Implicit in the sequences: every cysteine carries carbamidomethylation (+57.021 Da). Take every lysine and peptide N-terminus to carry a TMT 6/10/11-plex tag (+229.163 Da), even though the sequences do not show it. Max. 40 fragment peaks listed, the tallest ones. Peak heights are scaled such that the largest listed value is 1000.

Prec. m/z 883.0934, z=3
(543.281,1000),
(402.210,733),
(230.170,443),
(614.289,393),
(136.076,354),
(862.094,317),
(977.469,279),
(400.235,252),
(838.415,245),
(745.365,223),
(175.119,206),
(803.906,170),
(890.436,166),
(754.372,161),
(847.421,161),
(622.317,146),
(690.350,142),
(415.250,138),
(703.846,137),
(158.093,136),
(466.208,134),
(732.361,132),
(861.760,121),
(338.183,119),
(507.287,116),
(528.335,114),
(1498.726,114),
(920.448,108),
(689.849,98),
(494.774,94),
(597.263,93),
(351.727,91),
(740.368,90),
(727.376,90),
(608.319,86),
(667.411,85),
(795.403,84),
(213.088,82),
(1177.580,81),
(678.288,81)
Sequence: ANIRDNGDGTYTVSYLPDM[+15.9949]SGR
Est. probability: 99%
Modifications: oxidation on M19
Precursor mass error: +1.4 ppm
Matched intensity: 85%
Bond coverage: 12 of 21
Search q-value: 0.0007
Neutral mass: 2646.258 Da
Annotation: 175.119 (y1); 466.208 (y4); 678.288 (y6); 415.250 (b2); 528.335 (b3); 400.235 (b5^2); 543.281 (b8^2); 622.317 (b10^2); 703.846 (b11^2); 754.372 (b12^2); 803.906 (b13^2); 847.421 (b14^2); 158.093 (y1-17); 402.210 (y4-64); 614.289 (y6-64); 727.376 (y7-64); 890.436 (y8-64); 977.469 (y9-64); 1177.580 (y11-64); 1498.726 (y14-64); 667.411 (b4-17); 745.365 (b12-18^2); 838.415 (b14-18^2); 920.448 (b15-17^2); 861.760 (prec-64^3); 213.088 (int PD); 136.076 (Imm-Y); 230.170 (whole tag); 862.094 (prec-64^3 M+1)

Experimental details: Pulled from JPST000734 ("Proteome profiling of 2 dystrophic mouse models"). Sampled organism(s): Mus musculus. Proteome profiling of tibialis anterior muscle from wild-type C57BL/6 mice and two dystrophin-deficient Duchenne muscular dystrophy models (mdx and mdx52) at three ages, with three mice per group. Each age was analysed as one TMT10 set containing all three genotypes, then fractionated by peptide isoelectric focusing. Proteins were cut into peptides with trypsin. The measurements used Q Exactive as the mass spectrometer and HCD for fragmentation.